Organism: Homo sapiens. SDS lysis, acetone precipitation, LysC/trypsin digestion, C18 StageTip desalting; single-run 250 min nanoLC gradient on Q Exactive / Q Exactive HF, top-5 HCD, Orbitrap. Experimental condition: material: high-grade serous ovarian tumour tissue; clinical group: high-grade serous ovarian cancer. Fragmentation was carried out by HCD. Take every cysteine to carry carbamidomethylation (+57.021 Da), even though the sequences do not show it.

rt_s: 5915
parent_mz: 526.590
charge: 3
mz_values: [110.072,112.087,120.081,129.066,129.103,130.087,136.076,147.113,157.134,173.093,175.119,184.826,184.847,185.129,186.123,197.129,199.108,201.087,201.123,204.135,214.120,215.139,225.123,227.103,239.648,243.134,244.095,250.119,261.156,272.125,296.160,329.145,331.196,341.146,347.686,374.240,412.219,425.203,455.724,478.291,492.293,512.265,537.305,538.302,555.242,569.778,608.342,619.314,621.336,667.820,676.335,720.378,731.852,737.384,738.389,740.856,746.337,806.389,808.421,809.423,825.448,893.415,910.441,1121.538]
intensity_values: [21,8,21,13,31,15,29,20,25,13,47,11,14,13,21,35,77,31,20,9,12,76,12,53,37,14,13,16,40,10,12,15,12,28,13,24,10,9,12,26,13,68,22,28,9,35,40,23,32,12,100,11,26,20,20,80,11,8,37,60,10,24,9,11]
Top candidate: PENVDISETDFRR [very high]
Formula: C66H104N20O25; Monoisotopic mass: 1576.7481 Da; Protein match: Thrombospondin-1 (THBS1, P07996); Position in protein: 947-959; Protein's organism: Homo sapiens; Stretches of unproven order: S7-E8, T9-D10, F11-R12
Peak annotations:
immonium R-NH3: 112.09
immonium F: 120.08
y(1): 175.12
NV-CO internal: 186.12
a(2): 199.11
IS internal: 201.12
NV internal: 214.12
b(2): 227.10
y(3) 2+: 239.65
EN internal: 244.10
NVD internal: 329.15
b(3): 341.15
y(5) 2+: 347.69
y(7) 2+: 455.72
y(3): 478.29
y(8) 2+: 512.27
b(5): 555.24
y(9) 2+: 569.78
y(10) 2+: 619.31
y(11)-NH3 2+: 667.82
y(11) 2+: 676.34
y(12)-H2O 2+: 731.85
y(12) 2+: 740.86
y(7)-NH3: 893.42
y(7): 910.44